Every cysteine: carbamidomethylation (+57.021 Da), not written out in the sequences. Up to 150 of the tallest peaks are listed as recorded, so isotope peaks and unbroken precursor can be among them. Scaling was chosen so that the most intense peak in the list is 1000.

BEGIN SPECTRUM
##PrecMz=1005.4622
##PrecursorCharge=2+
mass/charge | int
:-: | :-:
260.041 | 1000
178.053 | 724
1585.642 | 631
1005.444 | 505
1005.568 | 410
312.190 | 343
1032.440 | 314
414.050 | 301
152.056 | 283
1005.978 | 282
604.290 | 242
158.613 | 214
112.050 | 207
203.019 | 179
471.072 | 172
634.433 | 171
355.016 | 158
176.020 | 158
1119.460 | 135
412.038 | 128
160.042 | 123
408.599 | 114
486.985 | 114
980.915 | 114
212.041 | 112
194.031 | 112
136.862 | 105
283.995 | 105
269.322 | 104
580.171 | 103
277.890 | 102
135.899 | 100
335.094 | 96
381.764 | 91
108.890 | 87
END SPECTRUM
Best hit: TPIISESYSPDESPSSDAK (90%)
Mods: none; Molecular formula: C85H132N20O36; Monoisotopic mass: 2008.9113 Da; Precursor mass error: -0.7 ppm; Matched intensity: 19%; Bonds covered: 4 of 18; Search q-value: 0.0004; Protein: Signal transduction histidine-protein kinase BarA (barA, P0AEC7); Protein positions: 133-151; Species: Escherichia coli; Precursor neutral mass: 2008.910 Da; Stretches of unproven order: T1-I3, S5-S9, P10-S13, P14-K19
What each peak is: b3 (312.190), y6 (604.290), y10 (1032.440), y15 (1585.642)

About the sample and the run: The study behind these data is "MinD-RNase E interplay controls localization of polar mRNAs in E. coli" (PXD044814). Taxon: Escherichia coli. Conditions of this sample: strain: chi1488 (minicell-producing); material: minicells (cell poles); extract: anti-GFP pull-down of MS2-GFP-bound RNA, on-bead tryptic digest. Enzyme: trypsin. Acquisition was done on Q Exactive Plus. Note that fragments of known charge are reported as if singly charged.